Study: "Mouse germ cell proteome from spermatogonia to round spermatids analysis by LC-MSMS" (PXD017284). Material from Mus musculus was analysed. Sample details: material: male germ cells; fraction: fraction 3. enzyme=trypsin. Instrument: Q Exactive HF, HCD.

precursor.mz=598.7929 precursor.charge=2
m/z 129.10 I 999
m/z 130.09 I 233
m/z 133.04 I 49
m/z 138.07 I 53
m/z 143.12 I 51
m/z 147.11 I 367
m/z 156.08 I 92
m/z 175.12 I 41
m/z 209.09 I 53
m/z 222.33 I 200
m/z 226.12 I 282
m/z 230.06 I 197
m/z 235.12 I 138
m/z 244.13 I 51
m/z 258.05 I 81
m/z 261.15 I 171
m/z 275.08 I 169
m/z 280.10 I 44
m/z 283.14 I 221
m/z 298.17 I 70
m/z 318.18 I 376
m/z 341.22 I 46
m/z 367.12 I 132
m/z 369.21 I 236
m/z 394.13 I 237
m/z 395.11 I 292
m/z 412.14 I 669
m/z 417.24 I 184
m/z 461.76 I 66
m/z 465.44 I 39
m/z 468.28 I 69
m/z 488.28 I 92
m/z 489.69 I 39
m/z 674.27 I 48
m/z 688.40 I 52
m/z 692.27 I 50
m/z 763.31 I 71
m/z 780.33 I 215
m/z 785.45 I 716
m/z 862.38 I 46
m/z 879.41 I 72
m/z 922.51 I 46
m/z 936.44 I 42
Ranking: {"C[Carbamidomethyl]NHPSLAVGNK": "99%"}
Modified residues: carbamidomethylation on C1; Theoretical neutral mass: 1195.5768 Da; Error: -4.6 ppm; Bond coverage: 8 of 10; Source protein: Nucleolar protein 14 (Nop14, Q8R3N1); Taxon: Mus musculus; Precursor neutral mass: 1195.571 Da; Residues whose order the peaks leave open: C1-N2, S5-L6
Marked peaks:
mz,ion
147.11,y1
261.15,y2
318.18,y3
417.24,y4
488.28,y5
688.40,y7
785.45,y8
922.51,y9
461.76,y9^2+
275.08,b2
412.14,b3
780.33,b7
879.41,b8
936.44,b9
129.10,y1-H2O
130.09,y1-NH3
244.13,y2-NH3
258.05,b2-NH3
394.13,b3-H2O
395.11,b3-NH3
692.27,b6-NH3
763.31,b7-NH3
862.38,b8-NH3
133.04,a1
235.12,internal HP
298.17,internal PSL
341.22,internal LAVG
369.21,internal PSLA
468.28,internal PSLAV